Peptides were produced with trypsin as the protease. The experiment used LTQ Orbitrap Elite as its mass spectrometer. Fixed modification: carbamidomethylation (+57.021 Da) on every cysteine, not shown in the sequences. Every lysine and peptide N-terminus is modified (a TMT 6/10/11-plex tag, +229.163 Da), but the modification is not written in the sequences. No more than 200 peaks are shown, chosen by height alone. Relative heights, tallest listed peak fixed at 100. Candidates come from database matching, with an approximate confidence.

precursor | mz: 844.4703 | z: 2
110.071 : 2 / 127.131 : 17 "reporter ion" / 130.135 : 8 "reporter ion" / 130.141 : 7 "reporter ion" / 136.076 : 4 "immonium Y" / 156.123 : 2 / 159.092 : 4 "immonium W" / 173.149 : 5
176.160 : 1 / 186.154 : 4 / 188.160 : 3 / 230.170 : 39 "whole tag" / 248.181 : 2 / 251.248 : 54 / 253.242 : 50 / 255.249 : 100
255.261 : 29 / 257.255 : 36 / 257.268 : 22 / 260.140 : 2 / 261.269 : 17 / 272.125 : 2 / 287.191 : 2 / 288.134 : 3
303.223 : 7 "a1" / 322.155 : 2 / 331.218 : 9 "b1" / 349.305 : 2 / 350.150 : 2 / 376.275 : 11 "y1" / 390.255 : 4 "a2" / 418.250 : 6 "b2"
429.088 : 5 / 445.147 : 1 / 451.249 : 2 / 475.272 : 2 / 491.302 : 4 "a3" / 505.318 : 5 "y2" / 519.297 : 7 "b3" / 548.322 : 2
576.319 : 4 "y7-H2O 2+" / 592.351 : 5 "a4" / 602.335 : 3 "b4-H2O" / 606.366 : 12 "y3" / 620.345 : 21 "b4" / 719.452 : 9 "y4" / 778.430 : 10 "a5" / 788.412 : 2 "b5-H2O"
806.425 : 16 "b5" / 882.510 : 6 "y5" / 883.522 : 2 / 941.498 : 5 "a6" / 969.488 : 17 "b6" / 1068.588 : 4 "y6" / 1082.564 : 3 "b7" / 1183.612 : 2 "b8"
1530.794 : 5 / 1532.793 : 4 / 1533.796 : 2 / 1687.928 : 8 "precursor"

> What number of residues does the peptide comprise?
It has 10 residues.

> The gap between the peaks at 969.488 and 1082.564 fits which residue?
It works out to 113.076, which fits leucine or isoleucine (L/I) (residue mass 113.084).

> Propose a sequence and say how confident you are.
TSTTWYITEK
P(correct): 99%
Could also be: nothing close

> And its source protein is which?
UDP-glucuronosyltransferase (A0A3Q2CS43), residues 64 to 73.